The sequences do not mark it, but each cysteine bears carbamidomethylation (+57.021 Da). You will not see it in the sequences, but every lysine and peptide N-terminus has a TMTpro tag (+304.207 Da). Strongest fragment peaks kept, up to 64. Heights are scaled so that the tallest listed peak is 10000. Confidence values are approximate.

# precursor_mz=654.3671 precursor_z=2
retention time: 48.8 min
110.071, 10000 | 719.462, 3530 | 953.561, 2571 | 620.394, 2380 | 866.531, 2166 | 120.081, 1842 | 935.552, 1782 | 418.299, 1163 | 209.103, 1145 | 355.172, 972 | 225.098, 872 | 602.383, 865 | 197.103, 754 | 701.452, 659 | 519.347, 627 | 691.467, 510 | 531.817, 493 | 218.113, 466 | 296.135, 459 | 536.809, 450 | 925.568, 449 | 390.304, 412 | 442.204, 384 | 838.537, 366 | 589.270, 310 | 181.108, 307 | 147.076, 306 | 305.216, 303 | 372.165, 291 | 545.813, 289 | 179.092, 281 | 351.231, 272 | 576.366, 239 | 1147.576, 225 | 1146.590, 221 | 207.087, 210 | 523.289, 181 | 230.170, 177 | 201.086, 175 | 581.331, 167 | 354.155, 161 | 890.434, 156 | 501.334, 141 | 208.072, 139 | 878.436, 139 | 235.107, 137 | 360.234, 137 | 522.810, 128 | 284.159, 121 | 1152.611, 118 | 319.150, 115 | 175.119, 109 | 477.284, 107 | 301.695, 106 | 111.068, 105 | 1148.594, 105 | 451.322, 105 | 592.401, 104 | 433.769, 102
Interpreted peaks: 110.071 [imm. H], 120.081 [imm. F], 147.076 [y1], 181.108 [int. HA-CO], 197.103 [int. SH-CO], 201.086 [y2-NH3], 207.087 [int. SH-H2O], 209.103 [int. HA], 218.113 [y2], 225.098 [int. SH], 235.107 [int. FS], 296.135 [int. SHA], 305.216 [intact tag], 354.155 [int. FSH-H2O], 355.172 [y3], 372.165 [int. FSH], 390.304 [a1], 418.299 [b1], 442.204 [y4], 501.334 [b2-H2O], 519.347 [b2], 536.809 [b7-H2O++], 545.813 [b7++], 581.331 [b8++], 589.270 [y5], 592.401 [a3], 602.383 [b3-H2O], 620.394 [b3], 691.467 [a4], 701.452 [b4-H2O], 719.462 [b4], 838.537 [a5], 866.531 [b5], 890.434 [y8], 925.568 [a6], 935.552 [b6-H2O], 953.561 [b6]
Peptide: ITTVFSHAQ [0.99]
PTMs: only the fixed ones; Chemical formula: C53[13C]7H95N13[15N]2O17; Monoisotopic mass: 1306.7206 Da; Error: -0.7 ppm; Explained intensity: 91%; Bonds covered: 8 of 8; Specificity: one end was not made by the enzyme; Residues whose order the peaks leave open: none

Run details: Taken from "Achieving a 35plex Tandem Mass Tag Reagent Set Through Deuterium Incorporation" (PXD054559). Material from Homo sapiens was analysed. Sample details: material: cells. Digestion enzyme: trypsin. Fragmentation technique: HCD.